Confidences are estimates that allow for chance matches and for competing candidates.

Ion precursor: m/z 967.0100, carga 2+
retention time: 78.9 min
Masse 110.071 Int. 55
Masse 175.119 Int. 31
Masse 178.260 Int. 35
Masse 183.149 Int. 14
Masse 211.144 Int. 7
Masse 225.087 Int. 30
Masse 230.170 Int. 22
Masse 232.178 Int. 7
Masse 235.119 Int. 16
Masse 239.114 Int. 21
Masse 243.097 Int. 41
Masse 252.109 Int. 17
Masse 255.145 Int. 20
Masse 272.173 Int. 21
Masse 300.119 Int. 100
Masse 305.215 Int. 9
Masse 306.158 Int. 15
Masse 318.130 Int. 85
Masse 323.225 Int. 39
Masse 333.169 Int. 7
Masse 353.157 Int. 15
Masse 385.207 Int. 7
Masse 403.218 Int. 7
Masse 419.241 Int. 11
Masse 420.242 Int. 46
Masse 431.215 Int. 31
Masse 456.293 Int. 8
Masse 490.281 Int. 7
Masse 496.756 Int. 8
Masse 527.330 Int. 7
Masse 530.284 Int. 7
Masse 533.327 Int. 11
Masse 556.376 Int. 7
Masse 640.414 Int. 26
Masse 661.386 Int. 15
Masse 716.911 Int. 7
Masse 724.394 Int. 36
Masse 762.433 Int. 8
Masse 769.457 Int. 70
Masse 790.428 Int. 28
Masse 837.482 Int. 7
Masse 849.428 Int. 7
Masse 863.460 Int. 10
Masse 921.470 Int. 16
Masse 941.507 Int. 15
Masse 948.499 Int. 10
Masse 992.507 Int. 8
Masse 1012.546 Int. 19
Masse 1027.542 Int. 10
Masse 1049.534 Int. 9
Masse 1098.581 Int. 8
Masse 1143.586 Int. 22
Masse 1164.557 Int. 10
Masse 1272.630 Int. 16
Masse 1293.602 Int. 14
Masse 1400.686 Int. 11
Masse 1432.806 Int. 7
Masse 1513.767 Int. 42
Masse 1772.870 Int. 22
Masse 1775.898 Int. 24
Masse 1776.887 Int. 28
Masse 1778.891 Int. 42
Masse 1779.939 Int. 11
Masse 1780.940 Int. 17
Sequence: (tmtpro)-DLQEMAGDEIAALPR
P(correct): 99%
Modified residues: a TMTpro tag on the N-terminus; Formula: C76[13C]7H138N20[15N]2O28S; Theoretical neutral mass: 1931.9947 Da; Explained intensity: 37%; Source protein: Small ribosomal subunit protein uS14m (Mrps14, Q9CR88); Protein positions: 66-80; Protein's organism: Mus musculus; Measured neutral mass: 1932.005 Da
Ion assignments: 175.119 (y1) | 255.145 (y2-NH3) | 272.173 (y2) | 305.215 (intact tag) | 385.207 (EIAA internal) | 420.242 (b1) | 456.293 (y4) | 527.330 (y5) | 533.327 (b2) | 640.414 (y6) | 661.386 (b3) | 762.433 (a4) | 769.457 (y7) | 790.428 (b4) | 921.470 (b5) | 941.507 (y9) | 992.507 (b6) | 1012.546 (y10) | 1049.534 (b7) | 1143.586 (y11) | 1164.557 (b8) | 1272.630 (y12) | 1293.602 (b9) | 1400.686 (y13) | 1513.767 (y14)

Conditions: The sample was sourced from Mus musculus. Sample details: material: heart. Protein cleavage by trypsin. MS/MS on Orbitrap Fusion Lumos, fragmentation by HCD.